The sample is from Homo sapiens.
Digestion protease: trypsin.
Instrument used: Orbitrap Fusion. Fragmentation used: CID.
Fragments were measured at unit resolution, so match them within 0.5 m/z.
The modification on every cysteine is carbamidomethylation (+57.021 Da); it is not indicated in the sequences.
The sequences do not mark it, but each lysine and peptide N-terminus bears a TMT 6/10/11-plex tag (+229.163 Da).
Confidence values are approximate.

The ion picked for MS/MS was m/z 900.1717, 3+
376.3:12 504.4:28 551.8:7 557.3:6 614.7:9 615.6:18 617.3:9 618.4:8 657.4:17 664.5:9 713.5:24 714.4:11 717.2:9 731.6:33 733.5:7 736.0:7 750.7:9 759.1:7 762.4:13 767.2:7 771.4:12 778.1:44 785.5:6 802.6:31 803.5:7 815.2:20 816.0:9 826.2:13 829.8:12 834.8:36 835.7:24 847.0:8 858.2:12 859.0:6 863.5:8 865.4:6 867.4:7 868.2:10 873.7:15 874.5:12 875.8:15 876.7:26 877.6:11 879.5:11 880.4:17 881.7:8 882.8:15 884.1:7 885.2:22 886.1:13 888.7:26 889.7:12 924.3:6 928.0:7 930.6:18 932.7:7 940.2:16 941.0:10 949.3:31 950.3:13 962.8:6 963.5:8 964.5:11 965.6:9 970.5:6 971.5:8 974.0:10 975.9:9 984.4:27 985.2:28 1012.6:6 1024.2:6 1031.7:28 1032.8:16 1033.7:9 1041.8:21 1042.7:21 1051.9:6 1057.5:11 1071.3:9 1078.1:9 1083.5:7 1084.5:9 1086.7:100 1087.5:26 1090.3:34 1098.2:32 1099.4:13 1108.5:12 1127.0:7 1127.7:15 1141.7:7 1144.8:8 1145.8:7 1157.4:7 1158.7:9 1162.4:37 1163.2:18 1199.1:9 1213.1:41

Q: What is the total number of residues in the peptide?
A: 20 residues in total.

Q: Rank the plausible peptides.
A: LSLSNMHTAQLELTQANLQK - firm, 99%

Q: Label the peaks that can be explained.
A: 376.3 y1; 504.4 y2; 617.3 y3; 713.5 b11(2+) or y4-18; 731.6 y4; 778.1 b12(2+); 802.6 y5; 803.5 y5 isotope; 834.8 b13(2+); 885.2 b14(2+); 930.6 y6; 949.3 b15(2+); 1012.6 b7; 1031.7 y7; 1032.8 y7 isotope; 1041.8 b17(2+); 1098.2 b18(2+); 1127.7 y8-17; 1144.8 y8; 1145.8 y8 isotope; 1162.4 b19(2+)

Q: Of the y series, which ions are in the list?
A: y1, y2, y3, y4, y5, y6, y7 and y8.

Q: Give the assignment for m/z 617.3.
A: m/z 617.3 is identified as y3, representing the last 3 residues (LQK), charge 1+.